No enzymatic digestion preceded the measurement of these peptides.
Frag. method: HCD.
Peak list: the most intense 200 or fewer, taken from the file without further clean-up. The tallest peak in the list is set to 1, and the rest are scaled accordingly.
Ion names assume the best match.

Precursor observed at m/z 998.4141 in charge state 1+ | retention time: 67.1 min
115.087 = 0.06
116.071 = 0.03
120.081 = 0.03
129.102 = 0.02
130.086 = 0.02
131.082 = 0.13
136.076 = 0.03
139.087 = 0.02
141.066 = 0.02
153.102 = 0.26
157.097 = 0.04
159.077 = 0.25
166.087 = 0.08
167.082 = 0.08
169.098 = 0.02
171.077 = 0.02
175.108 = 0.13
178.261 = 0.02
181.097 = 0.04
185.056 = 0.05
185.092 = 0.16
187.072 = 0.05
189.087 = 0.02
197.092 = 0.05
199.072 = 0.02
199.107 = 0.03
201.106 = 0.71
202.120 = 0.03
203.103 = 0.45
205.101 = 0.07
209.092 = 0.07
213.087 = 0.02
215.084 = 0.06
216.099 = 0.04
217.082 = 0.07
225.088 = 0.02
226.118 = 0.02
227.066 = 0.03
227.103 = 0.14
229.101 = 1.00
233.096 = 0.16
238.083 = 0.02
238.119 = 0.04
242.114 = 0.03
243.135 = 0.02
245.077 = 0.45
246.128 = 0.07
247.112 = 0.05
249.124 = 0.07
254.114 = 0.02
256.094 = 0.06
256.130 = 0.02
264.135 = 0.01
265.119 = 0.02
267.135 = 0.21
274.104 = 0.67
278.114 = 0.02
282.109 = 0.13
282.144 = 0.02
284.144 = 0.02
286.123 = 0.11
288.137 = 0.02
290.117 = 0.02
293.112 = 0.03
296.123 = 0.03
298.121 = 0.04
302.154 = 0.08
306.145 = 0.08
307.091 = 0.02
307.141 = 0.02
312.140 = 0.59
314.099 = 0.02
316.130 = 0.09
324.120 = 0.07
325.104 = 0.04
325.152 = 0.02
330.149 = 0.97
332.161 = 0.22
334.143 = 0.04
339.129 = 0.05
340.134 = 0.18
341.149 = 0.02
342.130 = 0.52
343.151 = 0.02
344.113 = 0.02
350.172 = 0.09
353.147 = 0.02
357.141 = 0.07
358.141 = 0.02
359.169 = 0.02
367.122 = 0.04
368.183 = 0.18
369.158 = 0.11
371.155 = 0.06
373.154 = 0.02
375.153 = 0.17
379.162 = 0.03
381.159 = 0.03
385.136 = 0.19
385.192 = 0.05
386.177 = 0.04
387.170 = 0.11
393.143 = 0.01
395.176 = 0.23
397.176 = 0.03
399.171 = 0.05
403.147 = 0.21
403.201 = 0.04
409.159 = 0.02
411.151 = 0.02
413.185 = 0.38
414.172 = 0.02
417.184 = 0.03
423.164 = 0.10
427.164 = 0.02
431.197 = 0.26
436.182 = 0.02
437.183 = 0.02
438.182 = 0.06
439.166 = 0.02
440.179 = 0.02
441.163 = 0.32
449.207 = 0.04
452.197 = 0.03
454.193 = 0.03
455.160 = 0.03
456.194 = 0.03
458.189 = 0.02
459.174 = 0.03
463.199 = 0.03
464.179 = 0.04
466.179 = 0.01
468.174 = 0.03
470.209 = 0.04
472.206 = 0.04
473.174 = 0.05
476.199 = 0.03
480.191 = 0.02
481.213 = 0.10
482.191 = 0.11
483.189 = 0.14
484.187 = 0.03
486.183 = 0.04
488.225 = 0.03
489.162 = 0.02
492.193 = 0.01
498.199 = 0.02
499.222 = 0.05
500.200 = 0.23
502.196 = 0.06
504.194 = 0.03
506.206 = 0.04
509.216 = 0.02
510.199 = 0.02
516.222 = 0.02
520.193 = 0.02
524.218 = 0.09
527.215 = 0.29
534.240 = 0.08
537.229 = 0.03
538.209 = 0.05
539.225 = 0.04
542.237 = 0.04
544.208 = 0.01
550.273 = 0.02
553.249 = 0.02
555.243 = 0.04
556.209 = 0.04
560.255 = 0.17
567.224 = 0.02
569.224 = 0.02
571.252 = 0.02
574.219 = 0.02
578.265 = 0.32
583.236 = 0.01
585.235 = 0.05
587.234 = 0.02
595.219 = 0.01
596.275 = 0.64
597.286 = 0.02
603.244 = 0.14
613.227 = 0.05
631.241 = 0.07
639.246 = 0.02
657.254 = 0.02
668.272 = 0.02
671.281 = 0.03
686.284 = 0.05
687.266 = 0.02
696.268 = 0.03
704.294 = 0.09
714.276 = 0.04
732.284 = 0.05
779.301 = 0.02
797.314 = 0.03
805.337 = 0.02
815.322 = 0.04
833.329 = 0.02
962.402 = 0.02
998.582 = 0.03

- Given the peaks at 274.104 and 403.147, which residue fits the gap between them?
  A residue mass of 129.043, that of glutamate (E), matches the observed gap of 129.043.

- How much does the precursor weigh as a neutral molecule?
  The calculation (m/z − 1.00728) × 1 returns 997.407 Da.

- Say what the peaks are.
  imm F (120.08); a2 (131.08); b2 (159.08); y1 (166.09); y2-H2O (249.12); y2 (267.14); b3 (274.10); internal PMT-H2O (312.14); internal DEP-H2O (324.12); internal PMT (330.15); internal MTT (334.14); internal EPM-H2O (340.13); internal DEP (342.13); y3-H2O (350.17); internal EPM (358.14); y3 (368.18); a4 (375.15); b4-H2O (385.14); b4 (403.15); internal PMTT (431.20); a5 (472.21); internal DEPM (473.17); y4-H2O (481.21); b5-H2O (482.19); y4 (499.22); b5 (500.20); y5-H2O (578.27); y5 (596.28); a6 (603.24); b6-H2O (613.23); b6 (631.24); a7 (704.29); b7-H2O (714.28); b7 (732.28); a8 (805.34); b8-H2O (815.32); b8 (833.33)

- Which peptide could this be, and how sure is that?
  SADEPMTTF
Assignment confidence: confident, 99%